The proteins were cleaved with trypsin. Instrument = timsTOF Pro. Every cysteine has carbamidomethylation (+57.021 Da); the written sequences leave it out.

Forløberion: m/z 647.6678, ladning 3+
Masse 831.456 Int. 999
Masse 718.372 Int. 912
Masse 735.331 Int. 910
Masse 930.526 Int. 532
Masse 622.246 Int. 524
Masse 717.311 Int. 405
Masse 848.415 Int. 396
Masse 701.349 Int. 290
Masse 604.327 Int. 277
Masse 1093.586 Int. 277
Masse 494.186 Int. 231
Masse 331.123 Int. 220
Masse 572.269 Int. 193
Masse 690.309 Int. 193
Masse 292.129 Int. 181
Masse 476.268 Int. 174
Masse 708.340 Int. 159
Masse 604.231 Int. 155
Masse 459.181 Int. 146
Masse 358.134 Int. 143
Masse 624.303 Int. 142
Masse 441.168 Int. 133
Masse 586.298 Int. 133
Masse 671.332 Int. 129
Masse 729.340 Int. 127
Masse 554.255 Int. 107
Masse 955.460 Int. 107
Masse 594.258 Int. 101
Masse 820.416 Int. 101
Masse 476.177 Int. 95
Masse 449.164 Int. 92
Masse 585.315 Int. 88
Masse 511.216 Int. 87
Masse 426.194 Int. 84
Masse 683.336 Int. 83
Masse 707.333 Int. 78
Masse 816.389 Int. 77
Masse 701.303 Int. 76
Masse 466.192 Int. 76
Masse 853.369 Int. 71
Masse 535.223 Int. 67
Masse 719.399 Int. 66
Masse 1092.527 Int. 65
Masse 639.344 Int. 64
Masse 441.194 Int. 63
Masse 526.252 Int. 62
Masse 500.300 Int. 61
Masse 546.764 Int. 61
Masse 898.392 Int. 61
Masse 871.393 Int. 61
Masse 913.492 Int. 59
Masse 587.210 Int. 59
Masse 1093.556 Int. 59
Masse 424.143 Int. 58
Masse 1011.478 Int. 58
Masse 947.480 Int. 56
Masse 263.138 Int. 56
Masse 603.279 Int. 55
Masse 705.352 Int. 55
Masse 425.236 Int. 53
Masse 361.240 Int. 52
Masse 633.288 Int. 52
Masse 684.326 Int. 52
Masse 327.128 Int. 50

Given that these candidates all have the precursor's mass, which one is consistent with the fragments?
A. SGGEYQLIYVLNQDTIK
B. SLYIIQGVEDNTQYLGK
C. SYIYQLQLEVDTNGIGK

Candidate A. Tally of matched b and y ions: 13 for A, 0 for B and 0 for C.

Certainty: secure
Fragment assignments: int(YV) at 263.138, int(YQ) at 292.129, b4 at 331.123, int(NQD) at 358.134, y3 at 361.240, int(NQDT) at 459.181, a5 at 466.192, b5-H2O at 476.177, y4 at 476.268, b5 at 494.186, b6-H2O at 604.231, y5 at 604.327, b6 at 622.246, y6-NH3 at 701.349, a7 at 707.333, y6 at 718.372, b7 at 735.331, a8 at 820.416, y7 at 831.456, b8 at 848.415, y8-NH3 at 913.492, y8 at 930.526, b9 at 1011.478, b10-H2O at 1092.527, y9 at 1093.586